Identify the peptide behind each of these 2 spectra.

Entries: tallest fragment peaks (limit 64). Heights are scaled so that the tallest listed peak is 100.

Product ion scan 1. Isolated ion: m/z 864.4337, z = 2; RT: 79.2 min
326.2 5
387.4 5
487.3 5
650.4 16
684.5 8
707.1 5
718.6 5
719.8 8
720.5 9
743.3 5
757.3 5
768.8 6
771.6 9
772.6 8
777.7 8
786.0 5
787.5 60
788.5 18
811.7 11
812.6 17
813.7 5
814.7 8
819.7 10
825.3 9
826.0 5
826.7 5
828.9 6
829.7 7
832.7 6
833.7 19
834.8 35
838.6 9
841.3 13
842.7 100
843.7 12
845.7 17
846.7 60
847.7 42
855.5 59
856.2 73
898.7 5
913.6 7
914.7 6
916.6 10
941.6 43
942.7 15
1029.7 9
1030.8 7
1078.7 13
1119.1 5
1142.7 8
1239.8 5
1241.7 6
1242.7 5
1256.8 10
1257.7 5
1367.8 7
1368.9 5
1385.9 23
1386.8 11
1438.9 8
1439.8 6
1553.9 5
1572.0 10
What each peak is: 326.2 b(2)-NH3+, 487.3 y(5)+, 650.4 y(6)+, 684.5 y(12)-H2O++, 771.6 y(13)++, 787.5 y(7)+, 788.5 y(7)+ isotope, 812.6 b(6)+, 813.7 b(6)+ isotope, 855.5 p-H2O++, 898.7 y(8)-H2O+, 913.6 a(7)+, 916.6 y(8)+, 941.6 b(7)+, 942.7 b(7)+ isotope, 1029.7 y(9)+, 1030.8 y(9)+ isotope, 1078.7 b(8)+, 1142.7 y(10)+, 1239.8 y(11)-NH3+, 1241.7 b(9)+, 1242.7 b(9)+ isotope, 1256.8 y(11)+, 1257.7 y(11)+ isotope, 1367.8 y(12)-H2O+, 1385.9 y(12)+, 1386.8 y(12)+ isotope, 1438.9 b(12)-H2O+, 1553.9 b(13)+
Match: WRENLLEHYGGTPR, firm, 99%
Explained intensity: 42% | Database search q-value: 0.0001 | Precursor neutral mass: 1726.853 Da

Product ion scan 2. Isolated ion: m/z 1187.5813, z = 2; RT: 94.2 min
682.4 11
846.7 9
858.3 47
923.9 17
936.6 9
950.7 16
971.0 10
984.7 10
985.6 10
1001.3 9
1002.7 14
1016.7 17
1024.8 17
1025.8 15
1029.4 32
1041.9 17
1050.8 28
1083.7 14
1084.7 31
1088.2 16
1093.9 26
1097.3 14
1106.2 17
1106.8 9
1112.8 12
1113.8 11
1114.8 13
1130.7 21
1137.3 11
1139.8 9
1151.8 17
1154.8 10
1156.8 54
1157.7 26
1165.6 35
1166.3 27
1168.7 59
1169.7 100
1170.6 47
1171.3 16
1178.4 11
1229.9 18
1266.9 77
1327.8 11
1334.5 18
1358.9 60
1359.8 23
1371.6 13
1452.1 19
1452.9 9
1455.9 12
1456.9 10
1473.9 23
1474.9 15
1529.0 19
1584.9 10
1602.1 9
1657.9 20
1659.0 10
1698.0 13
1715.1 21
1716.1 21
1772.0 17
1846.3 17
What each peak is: 846.7 y(7)+, 858.3 y(14)++, 984.7 y(8)-H2O+, 1002.7 y(8)+, 1016.7 b(9)+, 1029.4 y(17)++, 1050.8 b(18)++, 1093.9 y(18)++, 1112.8 y(9)-H2O+, 1130.7 y(9)+, 1137.3 y(19)++, 1229.9 y(10)+, 1358.9 y(11)+, 1359.8 y(11)+ isotope, 1455.9 y(12)-H2O+, 1473.9 y(12)+, 1474.9 y(12)+ isotope, 1529.0 b(13)+, 1584.9 y(13)-NH3+, 1602.1 y(13)+, 1657.9 b(14)+, 1659.0 b(14)+ isotope, 1698.0 y(14)-NH3+, 1715.1 y(14)+, 1716.1 y(14)+ isotope, 1772.0 b(15)+
Match: TSEVQDLQDEVQRENTNLQK, firm, 99%
Explained intensity: 38% | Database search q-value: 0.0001 | Precursor neutral mass: 2373.148 Da

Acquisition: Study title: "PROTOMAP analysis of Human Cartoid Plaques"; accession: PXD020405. Species of origin: Homo sapiens. Protease: trypsin. The spectra were recorded with CID fragmentation. The fragment scans are low resolution (about ±0.5 m/z).